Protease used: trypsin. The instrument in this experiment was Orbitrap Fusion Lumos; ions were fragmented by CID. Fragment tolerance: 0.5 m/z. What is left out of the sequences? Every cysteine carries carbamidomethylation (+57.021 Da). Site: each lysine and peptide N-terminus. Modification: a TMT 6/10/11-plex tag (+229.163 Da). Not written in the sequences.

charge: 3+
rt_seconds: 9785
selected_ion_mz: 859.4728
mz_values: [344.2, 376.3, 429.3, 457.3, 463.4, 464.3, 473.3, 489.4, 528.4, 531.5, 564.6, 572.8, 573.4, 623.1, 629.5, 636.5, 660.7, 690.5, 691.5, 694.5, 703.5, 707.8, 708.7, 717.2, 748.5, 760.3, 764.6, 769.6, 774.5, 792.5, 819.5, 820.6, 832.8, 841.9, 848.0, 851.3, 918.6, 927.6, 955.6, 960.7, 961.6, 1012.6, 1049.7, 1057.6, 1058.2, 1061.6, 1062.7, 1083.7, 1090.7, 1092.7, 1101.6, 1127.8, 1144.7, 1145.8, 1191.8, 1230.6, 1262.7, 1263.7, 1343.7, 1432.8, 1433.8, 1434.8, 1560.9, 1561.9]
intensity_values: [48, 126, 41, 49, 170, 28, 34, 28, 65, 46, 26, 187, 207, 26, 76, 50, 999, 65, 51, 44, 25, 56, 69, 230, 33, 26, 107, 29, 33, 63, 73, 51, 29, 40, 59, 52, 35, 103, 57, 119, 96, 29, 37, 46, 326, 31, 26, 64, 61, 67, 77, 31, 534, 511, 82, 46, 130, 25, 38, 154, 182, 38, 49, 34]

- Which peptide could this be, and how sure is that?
  M[Oxidation]NSLGLVTSNGLPEVENLSK (prob. 0.99)

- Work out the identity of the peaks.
  376.3: y1; 463.4: y2; 464.3: y2 isotope; 473.3: b2-H2O; 572.8: y8++; 629.5: y9++; 660.7: b11++; 690.5: y4; 717.2: b12++; 748.5: b5; 819.5: y5; 918.6: y6; 960.7: b7; 1057.6: b18++; 1061.6: b8; 1062.7: b8 isotope; 1127.8: y8-NH3; 1144.7: y8; 1262.7: b10; 1263.7: b10 isotope; 1432.8: b12